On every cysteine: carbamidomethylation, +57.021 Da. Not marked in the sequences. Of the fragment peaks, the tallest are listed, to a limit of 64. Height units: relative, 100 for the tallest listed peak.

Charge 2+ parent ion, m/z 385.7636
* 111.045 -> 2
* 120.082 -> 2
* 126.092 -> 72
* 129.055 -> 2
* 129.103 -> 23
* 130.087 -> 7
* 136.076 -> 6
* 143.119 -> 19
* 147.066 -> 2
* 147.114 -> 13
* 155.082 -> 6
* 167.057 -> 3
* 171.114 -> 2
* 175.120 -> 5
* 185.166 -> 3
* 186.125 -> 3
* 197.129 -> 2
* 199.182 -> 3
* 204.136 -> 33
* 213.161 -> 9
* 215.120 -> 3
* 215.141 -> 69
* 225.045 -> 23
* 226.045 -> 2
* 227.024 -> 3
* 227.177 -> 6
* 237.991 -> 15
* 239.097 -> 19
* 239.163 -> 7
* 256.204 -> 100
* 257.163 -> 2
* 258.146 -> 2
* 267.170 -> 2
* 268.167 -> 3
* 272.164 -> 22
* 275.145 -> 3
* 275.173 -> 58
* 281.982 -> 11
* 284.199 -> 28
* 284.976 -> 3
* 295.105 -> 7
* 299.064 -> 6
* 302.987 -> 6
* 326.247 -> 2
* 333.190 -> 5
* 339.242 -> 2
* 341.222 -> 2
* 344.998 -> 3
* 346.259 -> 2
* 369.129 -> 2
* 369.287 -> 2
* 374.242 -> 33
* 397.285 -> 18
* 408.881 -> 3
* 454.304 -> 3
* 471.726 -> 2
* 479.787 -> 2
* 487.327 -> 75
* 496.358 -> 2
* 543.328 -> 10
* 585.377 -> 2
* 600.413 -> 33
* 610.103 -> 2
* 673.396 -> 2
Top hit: (+42.01)-KLIVAGK (0.98)
Calculated mass: 769.5062 Da
Precursor error: +8.4 ppm
From protein: SRSF protein kinase 1 (SRPK1, Q96SB4)
Location: 579-585
Neutral mass: 769.513 Da
Peak identities: {"129.103": "y1-H2O", "130.087": "y1-NH3", "143.119": "a1", "147.114": "y1", "171.114": "b1", "185.166": "IV-CO internal", "186.125": "y2-H2O", "199.182": "LI-CO internal", "204.136": "y2", "213.161": "IV internal", "227.177": "LI internal", "256.204": "a2", "257.163": "y3-H2O", "258.146": "y3-NH3", "267.170": "b2-NH3", "275.173": "y3", "284.199": "b2", "326.247": "LIV internal", "341.222": "IVAG internal", "369.287": "a3", "374.242": "y4", "397.285": "b3", "487.327": "y5", "496.358": "b4", "600.413": "y6"}

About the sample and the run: Organism(s): Homo sapiens. The protease used was trypsin. Precursor fragmentation: HCD.